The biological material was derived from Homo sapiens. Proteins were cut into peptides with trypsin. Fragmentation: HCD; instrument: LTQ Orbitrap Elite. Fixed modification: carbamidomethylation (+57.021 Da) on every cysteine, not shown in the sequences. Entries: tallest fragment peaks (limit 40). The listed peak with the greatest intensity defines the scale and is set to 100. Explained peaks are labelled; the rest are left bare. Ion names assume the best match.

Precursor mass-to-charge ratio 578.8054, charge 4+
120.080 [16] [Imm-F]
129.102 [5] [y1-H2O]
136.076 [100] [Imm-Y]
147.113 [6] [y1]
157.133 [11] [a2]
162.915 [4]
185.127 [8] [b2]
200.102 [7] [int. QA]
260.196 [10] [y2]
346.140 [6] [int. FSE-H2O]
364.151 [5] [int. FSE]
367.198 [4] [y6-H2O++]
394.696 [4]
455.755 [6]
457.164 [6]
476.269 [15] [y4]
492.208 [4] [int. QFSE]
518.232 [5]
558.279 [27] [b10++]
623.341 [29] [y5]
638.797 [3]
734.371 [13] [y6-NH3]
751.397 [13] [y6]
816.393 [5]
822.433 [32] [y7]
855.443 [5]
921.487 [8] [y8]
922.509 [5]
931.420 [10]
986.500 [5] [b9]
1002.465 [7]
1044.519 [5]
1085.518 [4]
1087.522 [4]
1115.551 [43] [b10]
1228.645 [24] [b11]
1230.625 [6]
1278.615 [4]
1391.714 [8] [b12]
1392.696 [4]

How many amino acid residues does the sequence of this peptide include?
20 amino acid residues.

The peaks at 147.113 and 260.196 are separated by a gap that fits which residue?
Delta = 113.083; match: leucine or isoleucine (L/I) (residue mass 113.084).

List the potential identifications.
{"LADQAVRTMEIYVAQFSEIK": "near certain, 99%"}

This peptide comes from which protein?
Bridging integrator 2 (BIN2, Q9UBW5), residues 117 to 136.

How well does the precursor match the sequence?
The theoretical m/z is 578.8043, which gives an error of +1.8 ppm.